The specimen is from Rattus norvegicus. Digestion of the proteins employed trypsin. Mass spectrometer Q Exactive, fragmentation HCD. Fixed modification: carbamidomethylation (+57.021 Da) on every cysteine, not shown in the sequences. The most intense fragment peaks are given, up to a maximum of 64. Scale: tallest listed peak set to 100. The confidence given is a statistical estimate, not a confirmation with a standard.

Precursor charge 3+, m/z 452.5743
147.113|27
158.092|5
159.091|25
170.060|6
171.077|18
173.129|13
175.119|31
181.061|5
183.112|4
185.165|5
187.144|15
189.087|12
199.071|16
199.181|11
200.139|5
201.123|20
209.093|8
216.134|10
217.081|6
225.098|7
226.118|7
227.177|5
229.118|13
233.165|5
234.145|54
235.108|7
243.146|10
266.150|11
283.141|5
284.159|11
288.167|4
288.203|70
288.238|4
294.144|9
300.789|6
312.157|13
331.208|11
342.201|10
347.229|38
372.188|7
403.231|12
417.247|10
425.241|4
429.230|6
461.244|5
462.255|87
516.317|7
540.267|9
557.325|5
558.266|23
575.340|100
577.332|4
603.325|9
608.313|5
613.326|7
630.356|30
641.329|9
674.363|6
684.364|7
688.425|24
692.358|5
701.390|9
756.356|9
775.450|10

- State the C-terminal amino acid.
  Residue: arginine (R).

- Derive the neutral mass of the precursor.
  Multiplying (m/z − 1.00728) by 3 gives a neutral mass of 1354.701 Da.

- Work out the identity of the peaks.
  y1 +R (175.119), y2 +L (288.203), y3 +D (403.231), y4 +L (516.317), y5 +N (630.356), y6 +A (701.390), b2 +NK (243.146), b3 +E (372.188), b4 +W (558.266), y1-NH3 (158.092), y5-NH3 (613.326), y6-NH3 (684.364), b2-NH3 (226.118), PAN internal (283.141), LDL internal (342.201), imm. W (159.091)

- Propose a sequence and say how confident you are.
  1. NKEWPANLDLR - 99%